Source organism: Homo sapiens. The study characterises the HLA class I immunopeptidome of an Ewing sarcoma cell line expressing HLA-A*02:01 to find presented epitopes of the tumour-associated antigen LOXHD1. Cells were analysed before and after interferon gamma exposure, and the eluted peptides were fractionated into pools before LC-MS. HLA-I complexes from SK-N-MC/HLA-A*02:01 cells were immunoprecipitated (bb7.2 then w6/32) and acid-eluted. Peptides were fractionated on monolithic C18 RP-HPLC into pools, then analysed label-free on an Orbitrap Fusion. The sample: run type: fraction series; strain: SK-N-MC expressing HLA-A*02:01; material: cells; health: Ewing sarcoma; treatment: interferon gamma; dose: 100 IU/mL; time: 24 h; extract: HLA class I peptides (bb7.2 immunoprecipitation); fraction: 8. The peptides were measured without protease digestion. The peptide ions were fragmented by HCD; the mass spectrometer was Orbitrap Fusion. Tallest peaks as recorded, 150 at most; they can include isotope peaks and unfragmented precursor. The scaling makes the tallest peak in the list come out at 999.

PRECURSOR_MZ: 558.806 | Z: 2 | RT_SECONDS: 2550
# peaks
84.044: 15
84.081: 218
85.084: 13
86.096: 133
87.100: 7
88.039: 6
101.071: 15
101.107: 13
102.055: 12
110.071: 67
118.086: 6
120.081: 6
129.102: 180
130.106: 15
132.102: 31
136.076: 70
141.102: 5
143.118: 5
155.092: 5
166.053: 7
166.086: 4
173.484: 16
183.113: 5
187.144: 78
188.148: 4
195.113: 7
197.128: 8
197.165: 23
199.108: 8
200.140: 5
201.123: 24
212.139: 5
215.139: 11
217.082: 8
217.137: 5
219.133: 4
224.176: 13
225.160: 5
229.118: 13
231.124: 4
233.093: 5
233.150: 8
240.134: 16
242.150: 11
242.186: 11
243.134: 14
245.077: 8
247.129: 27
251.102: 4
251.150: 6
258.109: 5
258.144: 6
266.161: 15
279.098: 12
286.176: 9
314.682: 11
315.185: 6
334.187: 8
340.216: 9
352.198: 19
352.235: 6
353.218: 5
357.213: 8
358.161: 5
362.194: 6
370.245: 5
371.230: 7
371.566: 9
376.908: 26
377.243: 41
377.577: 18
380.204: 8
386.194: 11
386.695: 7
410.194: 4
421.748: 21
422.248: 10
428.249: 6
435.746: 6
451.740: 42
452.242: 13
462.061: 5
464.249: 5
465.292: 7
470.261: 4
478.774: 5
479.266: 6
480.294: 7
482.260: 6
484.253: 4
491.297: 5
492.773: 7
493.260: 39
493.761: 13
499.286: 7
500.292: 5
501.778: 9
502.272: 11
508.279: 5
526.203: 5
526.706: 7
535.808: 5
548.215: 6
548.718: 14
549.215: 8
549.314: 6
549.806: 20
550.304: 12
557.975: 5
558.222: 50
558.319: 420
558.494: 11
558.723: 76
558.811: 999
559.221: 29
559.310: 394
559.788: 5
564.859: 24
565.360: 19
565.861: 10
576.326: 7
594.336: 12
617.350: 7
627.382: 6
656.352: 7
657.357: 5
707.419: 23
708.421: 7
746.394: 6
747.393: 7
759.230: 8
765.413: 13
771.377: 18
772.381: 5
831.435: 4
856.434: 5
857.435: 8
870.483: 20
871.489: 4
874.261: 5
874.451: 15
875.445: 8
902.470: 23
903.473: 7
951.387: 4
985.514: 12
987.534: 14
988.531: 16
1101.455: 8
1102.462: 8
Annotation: {"84.081": "imm(K-17)", "85.084": "imm(K-17) isotope", "86.096": "imm(L/I)", "87.100": "imm(L/I) isotope", "88.039": "imm(D)", "101.107": "imm(K)", "110.071": "imm(H)", "132.102": "y_1", "136.076": "imm(Y)", "187.144": "a_2", "188.148": "a_2 isotope", "197.128": "b_2-18", "215.139": "b_2", "229.118": "y_2-18", "247.129": "y_2", "334.187": "b_3-18", "352.198": "b_3", "380.204": "internal HKN", "410.194": "y_3", "435.746": "b_7^2", "451.740": "y_7^2", "452.242": "y_7^2 isotope", "480.294": "b_4", "484.253": "b_8-18^2", "493.260": "b_8^2", "493.761": "b_8^2 isotope", "508.279": "y_8^2", "549.806": "precursor-18^2", "550.304": "precursor-18^2 isotope", "576.326": "b_5-18", "594.336": "b_5", "707.419": "b_6", "708.421": "b_6 isotope", "765.413": "y_6", "870.483": "b_7", "871.489": "b_7 isotope", "902.470": "y_7", "903.473": "y_7 isotope", "985.514": "b_8"}
Sequence: TLHKNIYDI - confident
PTMs: none
Monoisotopic mass: 1115.5975 Da
Matched intensity: 25%
Backbone bonds with an ion: 8 of 8
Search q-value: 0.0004
Protein's organism: Homo sapiens
Neutral mass: 1115.597 Da
Residues whose order the peaks leave open: none
Likely interfering peptide: KLQEKLDEL (2+), giving b_2 242.186, b_3 370.245, b_4 499.286, y_5 617.350, b_5 627.382, y_6 746.394, y_7 874.451, y_8 987.534